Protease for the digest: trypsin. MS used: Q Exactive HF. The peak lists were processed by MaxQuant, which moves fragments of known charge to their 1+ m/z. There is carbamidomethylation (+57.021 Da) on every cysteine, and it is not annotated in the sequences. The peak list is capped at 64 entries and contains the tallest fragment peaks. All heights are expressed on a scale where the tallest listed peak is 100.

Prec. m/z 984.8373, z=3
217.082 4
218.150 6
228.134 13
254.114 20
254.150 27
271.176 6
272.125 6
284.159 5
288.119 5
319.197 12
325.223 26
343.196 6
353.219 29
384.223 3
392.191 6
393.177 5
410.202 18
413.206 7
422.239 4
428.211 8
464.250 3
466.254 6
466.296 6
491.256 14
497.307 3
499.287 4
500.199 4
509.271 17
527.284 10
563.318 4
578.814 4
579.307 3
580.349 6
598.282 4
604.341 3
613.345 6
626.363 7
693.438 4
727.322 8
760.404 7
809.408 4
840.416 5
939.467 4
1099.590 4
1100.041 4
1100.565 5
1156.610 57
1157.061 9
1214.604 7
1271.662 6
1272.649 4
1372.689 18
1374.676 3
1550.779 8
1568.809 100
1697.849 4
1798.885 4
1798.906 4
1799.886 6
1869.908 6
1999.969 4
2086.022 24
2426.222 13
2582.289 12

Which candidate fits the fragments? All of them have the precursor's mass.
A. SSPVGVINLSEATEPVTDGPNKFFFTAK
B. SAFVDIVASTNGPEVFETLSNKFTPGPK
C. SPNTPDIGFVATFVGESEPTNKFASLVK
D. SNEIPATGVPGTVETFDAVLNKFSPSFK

A, namely SSPVGVINLSEATEPVTDGPNKFFFTAK.

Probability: 0.99
Marked peaks:
- 1568.809: y14
- 1156.610: y10
- 353.219: PVGV internal
- 254.150: PVG internal
- 2086.022: y19
- 254.114: b3-H2O
- 410.202: b5-H2O
- 1372.689: y12
- 509.271: b6-H2O
- 2426.222: y22
- 228.134: IN internal
- 2582.289: y24
- 319.197: y3
- 527.284: b6
- 1157.061: y21 2+
- 1550.779: y14-H2O
- 428.211: b5
- 760.404: y6
- 413.206: PVTD internal
- 272.125: b3
- 1869.908: y17
- 218.150: y2
- 613.345: y5
- 1271.662: y11
- 284.159: SPV internal
- 840.416: y15-H2O 2+
- 288.119: SEA internal
- 1798.906: y16
- 578.814: y10 2+
- 1697.849: y15
- 1099.590: y9
- 1100.041: y20 2+
- 217.082: SE internal
- 499.287: a6
- 384.223: GVIN internal